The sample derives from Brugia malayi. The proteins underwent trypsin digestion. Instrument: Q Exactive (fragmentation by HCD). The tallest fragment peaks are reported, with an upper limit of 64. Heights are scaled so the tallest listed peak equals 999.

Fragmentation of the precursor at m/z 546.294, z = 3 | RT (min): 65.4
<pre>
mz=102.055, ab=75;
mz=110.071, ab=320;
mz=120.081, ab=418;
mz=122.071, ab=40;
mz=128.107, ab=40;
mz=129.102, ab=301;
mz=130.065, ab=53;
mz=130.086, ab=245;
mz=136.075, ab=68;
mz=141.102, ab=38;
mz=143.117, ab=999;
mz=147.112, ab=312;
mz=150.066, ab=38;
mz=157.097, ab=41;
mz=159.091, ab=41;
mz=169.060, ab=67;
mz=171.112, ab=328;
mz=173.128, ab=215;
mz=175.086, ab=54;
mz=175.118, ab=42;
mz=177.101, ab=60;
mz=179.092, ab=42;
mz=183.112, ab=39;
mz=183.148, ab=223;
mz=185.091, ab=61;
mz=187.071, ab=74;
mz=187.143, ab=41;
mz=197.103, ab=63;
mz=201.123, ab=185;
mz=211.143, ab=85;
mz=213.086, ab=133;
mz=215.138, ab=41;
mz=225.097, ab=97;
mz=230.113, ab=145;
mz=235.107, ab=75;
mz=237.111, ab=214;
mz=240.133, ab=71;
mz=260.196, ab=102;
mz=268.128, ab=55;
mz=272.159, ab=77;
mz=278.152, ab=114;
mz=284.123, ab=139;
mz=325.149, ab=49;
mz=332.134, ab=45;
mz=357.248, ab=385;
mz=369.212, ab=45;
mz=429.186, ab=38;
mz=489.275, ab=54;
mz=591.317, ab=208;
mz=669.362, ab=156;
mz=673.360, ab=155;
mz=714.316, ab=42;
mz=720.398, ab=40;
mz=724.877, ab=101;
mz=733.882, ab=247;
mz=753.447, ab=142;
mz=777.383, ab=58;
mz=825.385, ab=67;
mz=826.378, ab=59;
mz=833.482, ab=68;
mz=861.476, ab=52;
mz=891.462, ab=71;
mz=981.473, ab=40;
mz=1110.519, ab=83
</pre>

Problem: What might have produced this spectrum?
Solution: AVEGVGFSHPDAIPLK, probability 0.99

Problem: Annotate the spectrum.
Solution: 143.117 (a2); 120.081 (F immonium); 357.248 (y3); 171.112 (b2); 110.071 (H immonium); 147.112 (y1); 129.102 (y1-H2O); 733.882 (y14^2); 130.086 (y1-NH3); 183.148 (int. IP-CO); 591.317 (y11^2); 669.362 (y13^2); 753.447 (y7); 284.123 (int. PDA); 213.086 (int. PD); 260.196 (y2); 724.877 (y14-H2O^2); 225.097 (int. SH); 211.143 (int. IP); 272.159 (a3); 102.055 (E immonium); 235.107 (int. FS); 187.071 (int. EG); 169.060 (int. EG-H2O); 197.103 (int. SH-CO); 185.091 (int. PD-CO); 489.275 (y9^2); 157.097 (int. GV); 981.473 (b10); 429.186 (int. GFSH)

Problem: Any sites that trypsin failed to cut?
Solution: No, none.